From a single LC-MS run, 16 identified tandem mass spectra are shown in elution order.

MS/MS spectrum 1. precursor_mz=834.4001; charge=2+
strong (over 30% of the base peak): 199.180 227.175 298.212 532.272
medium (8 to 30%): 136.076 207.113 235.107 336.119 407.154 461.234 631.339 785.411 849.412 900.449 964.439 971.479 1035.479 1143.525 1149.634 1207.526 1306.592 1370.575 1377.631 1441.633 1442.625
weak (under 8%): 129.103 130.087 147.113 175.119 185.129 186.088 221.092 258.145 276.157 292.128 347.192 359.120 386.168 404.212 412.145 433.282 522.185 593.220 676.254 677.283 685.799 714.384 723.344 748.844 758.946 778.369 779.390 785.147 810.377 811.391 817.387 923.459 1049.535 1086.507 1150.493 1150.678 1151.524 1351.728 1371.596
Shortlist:
1. IIAYGDADAM(+15.99)VAGGAEK	0.99
Peak annotations: y1 +K (147.113), y2 +E (276.157), y3 +A (347.192), y4 +G (404.212), y5 +G (461.234), y6 +A (532.272), y7 +V (631.339), y8 +M(+15.99) (778.369), y9 +A (849.412), y10 +D (964.439), y11 +A (1035.479), y12 +D (1150.493), y13 +G (1207.526), y14 +Y (1370.575), y14 2+ (685.799), y15 +A (1441.633), b2 +II (227.175), b3 +A (298.212), y1-H2O (129.103), y1-NH3 (130.087), y2-H2O (258.145), y9-CH4SO (785.411), y11-CH4SO (971.479), y12-CH4SO (1086.507), y13-CH4SO (1143.525), y14-CH4SO (1306.592), y14-NH3 2+ (677.283), y15-CH4SO (1377.631), a2 (199.180), int IA (185.129), int AGG (186.088), int AY-CO (207.113), int YG (221.092), int AY (235.107), int AYG (292.128), int YGD (336.119), int GDAD (359.120), int AYGD (407.154), imm Y (136.076), y15 isotope (1442.625)

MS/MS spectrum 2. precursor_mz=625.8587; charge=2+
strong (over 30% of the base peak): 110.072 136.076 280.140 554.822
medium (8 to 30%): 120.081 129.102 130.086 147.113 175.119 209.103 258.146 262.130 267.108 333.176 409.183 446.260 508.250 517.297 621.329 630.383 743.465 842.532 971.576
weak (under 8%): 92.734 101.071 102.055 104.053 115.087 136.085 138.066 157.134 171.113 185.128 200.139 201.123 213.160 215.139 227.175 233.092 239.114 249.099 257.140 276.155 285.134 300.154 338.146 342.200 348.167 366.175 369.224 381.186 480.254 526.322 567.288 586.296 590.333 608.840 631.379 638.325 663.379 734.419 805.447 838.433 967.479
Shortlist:
1. AAHEVLLALGEK	0.99
Peak annotations: y1 +K (147.113), y2 +E (276.155), y3 +G (333.176), y4 +L (446.260), y5 +A (517.297), y6 +L (630.383), y7 +L (743.465), y8 +V (842.532), y9 +E (971.576), y10 2+ +H (554.822), y11 2+ +A (590.333), b3 +AAH (280.140), b4 +E (409.183), b5 +V (508.250), b6 +L (621.329), b7 +L (734.419), y1-H2O (129.102), y1-NH3 (130.086), y2-H2O (258.146), b3-H2O (262.130), a2 (115.087), a4 (381.186), a5 (480.254), int LA-CO (157.134), int LG (171.113), int LA (185.128), int AH (209.103), int VL (213.160), int LL (227.175), int HE-CO (239.114), int HE-H2O (249.099), int HE (267.108), int LGE (300.154), int AHE (338.146), int EVL (342.200), int HEV-H2O (348.167), int HEV (366.175), imm E (102.055), imm H (110.072)

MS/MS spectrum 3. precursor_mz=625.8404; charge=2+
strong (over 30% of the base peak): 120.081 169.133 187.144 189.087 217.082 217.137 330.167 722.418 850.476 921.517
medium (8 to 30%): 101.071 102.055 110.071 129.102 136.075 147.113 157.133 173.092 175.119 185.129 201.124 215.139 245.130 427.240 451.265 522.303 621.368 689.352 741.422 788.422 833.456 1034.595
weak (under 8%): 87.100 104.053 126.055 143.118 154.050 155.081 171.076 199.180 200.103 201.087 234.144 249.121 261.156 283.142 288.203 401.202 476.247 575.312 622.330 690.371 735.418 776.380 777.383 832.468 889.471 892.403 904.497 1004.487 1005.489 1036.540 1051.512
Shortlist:
1. SEIAQTVAYIR	0.99
Peak annotations: y1 +R (175.119), y2 +I (288.203), y3 +Y (451.265), y4 +A (522.303), y5 +V (621.368), y6 +T (722.418), y7 +Q (850.476), y8 +A (921.517), y9 +I (1034.595), b2 +SE (217.082), b3 +I (330.167), b4 +A (401.202), y7-H2O (832.468), y7-NH3 (833.456), y8-NH3 (904.497), a2 (189.087), int IA-CO (157.133), int IA (185.129), int AQ (200.103), int TV (201.124), imm Q (101.071), imm E (102.055), imm Y (136.075)

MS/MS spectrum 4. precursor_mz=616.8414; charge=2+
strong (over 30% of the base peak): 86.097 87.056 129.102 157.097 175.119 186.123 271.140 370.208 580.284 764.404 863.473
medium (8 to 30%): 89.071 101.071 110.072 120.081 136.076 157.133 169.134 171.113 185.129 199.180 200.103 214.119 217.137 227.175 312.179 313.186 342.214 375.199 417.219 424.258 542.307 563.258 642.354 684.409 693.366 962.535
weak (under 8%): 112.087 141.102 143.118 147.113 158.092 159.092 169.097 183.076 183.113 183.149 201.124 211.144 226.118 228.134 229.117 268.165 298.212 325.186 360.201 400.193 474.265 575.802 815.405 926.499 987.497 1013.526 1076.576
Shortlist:
1. GVNVVALYGGQR	0.99
Peak annotations: y1 +R (175.119), y3 +GQ (360.201), y4 +G (417.219), y5 +Y (580.284), y6 +L (693.366), y7 +A (764.404), y8 +V (863.473), y9 +V (962.535), y10 +N (1076.576), b2 +GV (157.097), b3 +N (271.140), b4 +V (370.208), y1-NH3 (158.092), y4-NH3 (400.193), y5-NH3 (563.258), a2 (129.102), a4 (342.214), int VA-CO (143.118), int AL-CO (157.133), int VA (171.113), int AL (185.129), int VN-CO (186.123), int VN (214.119), int VNV (313.186), imm L/I (86.097), imm N (87.056), imm Q (101.071), imm R-NH3 (112.087), imm Y (136.076)

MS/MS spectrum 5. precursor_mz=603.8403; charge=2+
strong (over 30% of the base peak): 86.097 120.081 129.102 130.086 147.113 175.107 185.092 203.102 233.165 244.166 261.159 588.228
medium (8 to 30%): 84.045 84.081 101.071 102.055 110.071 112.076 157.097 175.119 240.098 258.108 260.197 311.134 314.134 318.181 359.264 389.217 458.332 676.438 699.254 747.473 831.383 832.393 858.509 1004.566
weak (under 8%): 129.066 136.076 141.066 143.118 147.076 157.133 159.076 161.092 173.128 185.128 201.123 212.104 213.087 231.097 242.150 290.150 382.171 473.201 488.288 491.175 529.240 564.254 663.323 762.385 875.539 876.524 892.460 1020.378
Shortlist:
1. TTEQAAFVVLK	0.99
Peak annotations: y1 +K (147.113), y2 +L (260.197), y3 +V (359.264), y4 +V (458.332), y6 +AF (676.438), y7 +A (747.473), y8 +Q (875.539), y9 +E (1004.566), b2 +TT (203.102), y1-H2O (129.102), y1-NH3 (130.086), y8-NH3 (858.509), b2-H2O (185.092), b3-H2O (314.134), b8-NH3 (831.383), a2 (175.107), int TE-H2O (213.087), int TE (231.097), int EQ-H2O (240.098), int EQ (258.108), int AAF (290.150), int AFV (318.181), int AAFV (389.217), imm E-H2O (84.045), imm K-NH3 (84.081), imm L/I (86.097), imm Q (101.071), imm E (102.055), imm F (120.081)

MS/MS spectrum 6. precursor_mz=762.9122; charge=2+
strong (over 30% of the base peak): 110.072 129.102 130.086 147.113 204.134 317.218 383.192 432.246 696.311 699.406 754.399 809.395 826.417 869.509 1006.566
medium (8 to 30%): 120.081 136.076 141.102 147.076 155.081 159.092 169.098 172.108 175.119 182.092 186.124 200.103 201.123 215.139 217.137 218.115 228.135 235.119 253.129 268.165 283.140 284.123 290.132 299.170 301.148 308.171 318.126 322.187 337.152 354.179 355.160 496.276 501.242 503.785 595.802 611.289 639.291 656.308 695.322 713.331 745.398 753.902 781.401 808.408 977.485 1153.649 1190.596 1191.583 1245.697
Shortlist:
1. QATAFHGIPAVDLGK	0.99
Peak annotations: y1 +K (147.113), y2 +G (204.134), y3 +L (317.218), y4 +D (432.246), y7 +PAV (699.406), y9 +GI (869.509), y10 +H (1006.566), y10 2+ (503.785), y11 +F (1153.649), b2 +QA (200.103), b3 +T (301.148), b6 +AFH (656.308), b7 +G (713.331), b8 +I (826.417), y1-H2O (129.102), y1-NH3 (130.086), y2-H2O (186.124), b2-H2O (182.092), b3-H2O (283.140), b3-NH3 (284.123), b4-H2O (354.179), b4-NH3 (355.160), b5-H2O (501.242), b6-NH3 (639.291), b7-H2O (695.322), b7-NH3 (696.311), b8-H2O (808.408), b8-NH3 (809.395), b10-NH3 (977.485), b12-H2O (1190.596), b12-NH3 (1191.583), b12-H2O 2+ (595.802), a2 (172.108), p-H2O 2+ (753.902), p-NH3 2+ (754.399), int PA-CO (141.102), int PA (169.098), int GIP (268.165), int HGI (308.171), int PAVD (383.192), int PAVDL (496.276), imm H (110.072), imm F (120.081)

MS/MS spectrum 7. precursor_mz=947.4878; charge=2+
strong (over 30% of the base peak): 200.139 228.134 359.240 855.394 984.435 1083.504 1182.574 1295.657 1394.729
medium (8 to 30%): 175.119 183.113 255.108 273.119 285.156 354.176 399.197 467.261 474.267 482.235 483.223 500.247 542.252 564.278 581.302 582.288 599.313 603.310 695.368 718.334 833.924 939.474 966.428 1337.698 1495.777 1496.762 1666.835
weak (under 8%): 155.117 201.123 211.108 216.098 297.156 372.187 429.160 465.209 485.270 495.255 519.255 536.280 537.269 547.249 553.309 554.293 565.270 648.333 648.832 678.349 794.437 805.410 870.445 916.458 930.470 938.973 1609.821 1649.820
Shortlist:
1. NLGNTVIVVEHDEDAIR	0.99
Peak annotations: y1 +R (175.119), y3 +AI (359.240), y4 +D (474.267), y5 +E (603.310), y6 +D (718.334), y7 +H (855.394), y8 +E (984.435), y9 +V (1083.504), y9 2+ (542.252), y10 +V (1182.574), y11 +I (1295.657), y11 2+ (648.333), y12 +V (1394.729), y13 +T (1495.777), y14 +N (1609.821), y14 2+ (805.410), y15 +G (1666.835), y15 2+ (833.924), b2 +NL (228.134), b3 +G (285.156), b4 +N (399.197), b5 +T (500.247), b6 +V (599.313), y8-H2O (966.428), y15-NH3 (1649.820), b2-NH3 (211.108), b5-H2O (482.235), b5-NH3 (483.223), b6-H2O (581.302), b6-NH3 (582.288), b7-NH3 (695.368), b8-NH3 (794.437), a2 (200.139), p-NH3 2+ (938.973), int TV-H2O (183.113), int TV (201.123), int NT (216.098), int GNT-H2O (255.108), int GNT (273.119), int GNTV (372.187), y11 2+ isotope (648.832), p-NH3 2+ isotope (939.474)

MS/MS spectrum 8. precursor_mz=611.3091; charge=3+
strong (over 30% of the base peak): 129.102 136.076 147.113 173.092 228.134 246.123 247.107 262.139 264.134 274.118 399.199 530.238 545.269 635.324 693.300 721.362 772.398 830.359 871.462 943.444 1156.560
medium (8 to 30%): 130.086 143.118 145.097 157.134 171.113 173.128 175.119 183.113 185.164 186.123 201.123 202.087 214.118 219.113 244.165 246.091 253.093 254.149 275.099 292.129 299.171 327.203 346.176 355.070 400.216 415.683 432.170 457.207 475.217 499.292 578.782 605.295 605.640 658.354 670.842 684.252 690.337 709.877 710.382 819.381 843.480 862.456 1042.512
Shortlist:
1. QYVTALNVIHYMHDK	0.99
Peak annotations: y1 +K (147.113), y2 +D (262.139), y3 +H (399.199), y4 +M (530.238), y5 +Y (693.300), y6 +H (830.359), y6 2+ (415.683), y7 +I (943.444), y8 +V (1042.512), y9 +N (1156.560), y9 2+ (578.782), y10 2+ +L (635.324), y11 2+ +A (670.842), y12 2+ +T (721.362), b2 +QY (292.129), y1-H2O (129.102), y1-NH3 (130.086), b2-H2O (274.118), b2-NH3 (275.099), b4-NH3 (475.217), b5-H2O (545.269), b6-H2O (658.354), b7-H2O (772.398), b8-H2O (871.462), a2 (264.134), p-NH3 3+ (605.640), int TA-CO (145.097), int TA (173.092), int VT-CO (173.128), int VT-H2O (183.113), int NV-CO (186.123), int VT (201.123), int NV (214.118), int LN (228.134), int HD (253.093), int ALN (299.171), int LNV (327.203), int TALN (400.216), int HYM (432.170), imm Y (136.076)

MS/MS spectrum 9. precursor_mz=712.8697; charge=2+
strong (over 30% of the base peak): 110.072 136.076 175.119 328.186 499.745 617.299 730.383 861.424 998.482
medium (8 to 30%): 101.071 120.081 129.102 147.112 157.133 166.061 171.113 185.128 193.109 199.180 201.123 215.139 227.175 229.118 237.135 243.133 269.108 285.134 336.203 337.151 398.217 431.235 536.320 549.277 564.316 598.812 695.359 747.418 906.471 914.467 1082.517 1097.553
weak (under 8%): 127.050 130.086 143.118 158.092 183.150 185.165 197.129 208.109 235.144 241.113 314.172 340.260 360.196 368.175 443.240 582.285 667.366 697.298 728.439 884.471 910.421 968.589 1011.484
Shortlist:
1. LDVVHMLGEAGGAR	0.99
Peak annotations: y1 +R (175.119), y4 +GGA (360.196), y5 +A (431.235), y7 +GE (617.299), y8 +L (730.383), y9 +M (861.424), y10 +H (998.482), y10 2+ (499.745), y11 +V (1097.553), y11 2+ (549.277), y12 2+ +V (598.812), b2 +LD (229.118), b3 +V (328.186), b5 +VH (564.316), b6 +M (695.359), y1-NH3 (158.092), a2 (201.123), a5 (536.320), int LG-CO (143.118), int LG (171.113), int VH (237.135), int HM-CO (241.113), int HM (269.108), int DVV (314.172), int VVH (336.203), int VHM (368.175), imm H (110.072)

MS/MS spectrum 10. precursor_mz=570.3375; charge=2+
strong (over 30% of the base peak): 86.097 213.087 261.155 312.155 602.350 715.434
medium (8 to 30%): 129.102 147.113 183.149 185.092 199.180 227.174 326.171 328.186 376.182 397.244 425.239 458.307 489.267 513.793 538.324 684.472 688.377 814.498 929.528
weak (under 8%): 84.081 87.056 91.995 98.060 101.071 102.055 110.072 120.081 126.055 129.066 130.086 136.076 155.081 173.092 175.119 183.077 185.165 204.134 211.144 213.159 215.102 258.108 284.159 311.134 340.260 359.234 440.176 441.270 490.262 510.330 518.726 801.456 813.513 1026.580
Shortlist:
1. IPDVILIDGGK	0.99
Peak annotations: y1 +K (147.113), y2 +G (204.134), y3 +G (261.155), y4 +D (376.182), y5 +I (489.267), y6 +L (602.350), y7 +I (715.434), y8 +V (814.498), y9 +D (929.528), y10 +P (1026.580), y10 2+ (513.793), b2 +IP (211.144), b3 +D (326.171), b4 +V (425.239), b5 +I (538.324), y1-H2O (129.102), y1-NH3 (130.086), a2 (183.149), a4 (397.244), a5 (510.330), int PD-CO (185.092), int VI-CO (185.165), int IL-CO (199.180), int PD (213.087), int VI (213.159), int DV (215.102), int IL (227.174), int PDV (312.155), int DVI (328.186), int ILI (340.260), int DVIL (441.270), imm K-NH3 (84.081), imm L/I (86.097)

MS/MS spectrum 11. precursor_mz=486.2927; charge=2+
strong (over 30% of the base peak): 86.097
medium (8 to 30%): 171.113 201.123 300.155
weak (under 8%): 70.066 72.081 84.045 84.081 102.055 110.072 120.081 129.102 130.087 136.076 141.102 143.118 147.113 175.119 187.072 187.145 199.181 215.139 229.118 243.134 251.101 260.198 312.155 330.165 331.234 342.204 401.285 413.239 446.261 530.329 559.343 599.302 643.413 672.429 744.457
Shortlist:
1. LGELLDALK	0.99
Peak annotations: y1 +K (147.113), y2 +L (260.198), y3 +A (331.234), y4 +D (446.261), y5 +L (559.343), y6 +L (672.429), b2 +LG (171.113), b3 +E (300.155), b4 +L (413.239), y1-H2O (129.102), y1-NH3 (130.087), a2 (143.118), int GE (187.072), int LD-CO (201.123), int EL-CO (215.139), int LD (229.118), int EL (243.134), int LLD (342.204), imm E-H2O (84.045), imm K-NH3 (84.081), imm L/I (86.097), imm E (102.055)

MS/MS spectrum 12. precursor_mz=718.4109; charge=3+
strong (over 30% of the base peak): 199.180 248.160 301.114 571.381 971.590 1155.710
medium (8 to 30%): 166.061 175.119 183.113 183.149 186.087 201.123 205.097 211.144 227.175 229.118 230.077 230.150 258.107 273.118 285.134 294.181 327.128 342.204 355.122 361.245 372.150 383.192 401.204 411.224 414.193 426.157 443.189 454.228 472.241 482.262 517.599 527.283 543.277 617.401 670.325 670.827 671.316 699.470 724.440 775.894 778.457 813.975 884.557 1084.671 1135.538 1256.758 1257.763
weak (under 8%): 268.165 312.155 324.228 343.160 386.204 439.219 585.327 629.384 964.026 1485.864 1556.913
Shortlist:
1. LLDNAAADLTAISGQKPLITK	0.99
Peak annotations: y2 +TK (248.160), y3 +I (361.245), y5 +PL (571.381), y6 +K (699.470), y8 +GQ (884.557), y9 +S (971.590), y10 +I (1084.671), y11 +A (1155.710), y12 +T (1256.758), y15 2+ +ADL (778.457), y16 2+ +A (813.975), y19 2+ +DNA (964.026), b2 +LL (227.175), b3 +D (342.204), b5 +NA (527.283), y2-H2O (230.150), b4-NH3 (439.219), a2 (199.180), int IS-H2O (183.113), int PL-CO (183.149), int NA (186.087), int IS (201.123), int PL (211.144), int LD (229.118), int DN (230.077), int AAD (258.107), int SGQ (273.118), int DNA (301.114), int PLI (324.228), int LDN (343.160), int DNAA (372.150), int ISGQ (386.204), int ADLT (401.204), y12 isotope (1257.763)

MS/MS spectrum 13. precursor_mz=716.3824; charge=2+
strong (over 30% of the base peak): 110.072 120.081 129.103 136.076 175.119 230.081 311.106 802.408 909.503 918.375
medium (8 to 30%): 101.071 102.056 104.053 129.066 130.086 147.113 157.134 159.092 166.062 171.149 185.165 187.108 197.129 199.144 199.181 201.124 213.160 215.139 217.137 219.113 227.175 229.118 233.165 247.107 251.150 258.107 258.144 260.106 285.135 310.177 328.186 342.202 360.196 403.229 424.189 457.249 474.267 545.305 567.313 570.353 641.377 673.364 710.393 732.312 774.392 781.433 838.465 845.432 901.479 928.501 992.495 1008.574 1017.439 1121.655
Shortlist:
1. YM(+15.99)LVASAIGSLYK	0.99
Peak annotations: y1 +K (147.113), y2 +Y (310.177), y5 +GSL (567.313), y8 +SAI (838.465), y9 +A (909.503), y10 +V (1008.574), y11 +L (1121.655), b2 +YM(+15.99) (311.106), b3 +L (424.189), y1-H2O (129.103), y1-NH3 (130.086), b2-CH4SO (247.107), int VAS (258.144), int M(+15.99)LV (360.196), imm M (104.053), imm Y (136.076)

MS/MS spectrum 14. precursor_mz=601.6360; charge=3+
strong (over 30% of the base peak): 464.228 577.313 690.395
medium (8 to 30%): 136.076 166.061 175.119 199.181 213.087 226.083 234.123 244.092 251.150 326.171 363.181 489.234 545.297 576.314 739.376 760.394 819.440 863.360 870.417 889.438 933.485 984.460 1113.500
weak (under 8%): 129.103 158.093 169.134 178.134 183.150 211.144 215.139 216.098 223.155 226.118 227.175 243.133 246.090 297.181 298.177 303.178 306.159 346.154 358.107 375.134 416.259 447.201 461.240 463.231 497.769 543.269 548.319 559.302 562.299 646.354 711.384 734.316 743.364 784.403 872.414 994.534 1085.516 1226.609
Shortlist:
1. IHPDIYMNEILTGMR	0.99
Peak annotations: y1 +R (175.119), y2 +M (306.159), y3 +G (363.181), y4 +T (464.228), y5 +L (577.313), y6 +I (690.395), y7 +E (819.440), y8 +N (933.485), b2 +IH (251.150), b4 +PD (463.231), b5 +I (576.314), b6 +Y (739.376), b7 +M (870.417), b8 +N (984.460), b9 +E (1113.500), y1-NH3 (158.093), y3-NH3 (346.154), y4-NH3 (447.201), y5-H2O (559.302), a2 (223.155), a5 (548.319), a6 (711.384), int IL-CO (199.181), int PD (213.087), int LT (215.139), int NE-CO (216.098), int NE-H2O (226.083), int IL (227.175), int EI (243.133), int NE (244.092), int MN (246.090), int PDI (326.171), int MNE (375.134), int PDIY (489.234), int PDIYMN (734.316), imm Y (136.076)

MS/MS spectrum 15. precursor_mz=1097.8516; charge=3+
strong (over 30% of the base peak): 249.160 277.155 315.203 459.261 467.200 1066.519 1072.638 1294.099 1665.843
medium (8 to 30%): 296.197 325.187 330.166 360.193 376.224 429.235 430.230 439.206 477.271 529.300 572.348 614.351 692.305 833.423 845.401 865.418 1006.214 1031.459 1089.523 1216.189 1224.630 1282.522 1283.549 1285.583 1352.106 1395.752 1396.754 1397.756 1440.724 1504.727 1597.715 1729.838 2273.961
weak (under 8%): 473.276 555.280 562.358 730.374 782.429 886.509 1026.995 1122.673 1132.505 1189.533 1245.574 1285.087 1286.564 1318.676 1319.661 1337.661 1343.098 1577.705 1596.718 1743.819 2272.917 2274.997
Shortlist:
1. YLVTIDPLNTETSTFWQNHGESNDVDPAK	0.90
Peak annotations: y3 +PAK (315.203), y4 +D (430.230), y5 +V (529.300), y8 +SND (845.401), y10 +GE (1031.459), y14 (1596.718), y22 2+ (1245.574), y23 2+ +P (1294.099), b2 +YL (277.155), b3 +V (376.224), b4 +T (477.271), y23-H2O 2+ (1285.087), y23-NH3 2+ (1285.583), y24-NH3 2+ (1343.098), b4-H2O (459.261), b5-H2O (572.348), a2 (249.160), int PLN (325.187), int TID (330.166), int VTID (429.235), int PLNTE (555.280), y14 isotope (1597.715)

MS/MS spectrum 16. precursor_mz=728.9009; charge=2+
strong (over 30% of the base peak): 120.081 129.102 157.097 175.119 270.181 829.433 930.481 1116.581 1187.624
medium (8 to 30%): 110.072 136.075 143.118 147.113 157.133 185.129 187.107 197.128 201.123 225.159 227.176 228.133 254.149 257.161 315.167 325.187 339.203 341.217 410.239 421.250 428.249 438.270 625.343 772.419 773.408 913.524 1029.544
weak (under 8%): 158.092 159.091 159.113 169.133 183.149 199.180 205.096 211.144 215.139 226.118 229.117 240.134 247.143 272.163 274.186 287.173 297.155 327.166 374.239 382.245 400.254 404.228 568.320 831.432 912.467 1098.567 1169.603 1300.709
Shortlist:
1. GVIASVTGFGFFVR	0.99
Peak annotations: y1 +R (175.119), y2 +V (274.186), y3 +F (421.250), y4 +F (568.320), y5 +G (625.343), y6 +F (772.419), y7 +G (829.433), y8 +T (930.481), y9 +V (1029.544), y10 +S (1116.581), y11 +A (1187.624), y12 +I (1300.709), b2 +GV (157.097), b3 +I (270.181), b4 +A (341.217), b5 +S (428.249), y1-NH3 (158.092), y2-NH3 (257.161), y3-NH3 (404.228), y8-H2O (912.467), y10-H2O (1098.567), y11-H2O (1169.603), b5-H2O (410.239), a2 (129.102), a5 (400.254), int IA-CO (157.133), int SV-CO (159.113), int IA (185.129), int SV (187.107), int VT (201.123), int GF (205.096), int FV (247.143), imm F (120.081)

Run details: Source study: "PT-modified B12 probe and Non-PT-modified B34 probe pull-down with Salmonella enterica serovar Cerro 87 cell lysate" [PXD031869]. The sample was taken from Salmonella enterica subsp. enterica serovar Cerro. Sample details: strain: Cerro 87; material: cell lysate pull-down; medium: LB; treatment: PT-modified DNA probe B12 pull-down. The peptides come from proteins digested with trypsin. The mass spectrometer was Q Exactive.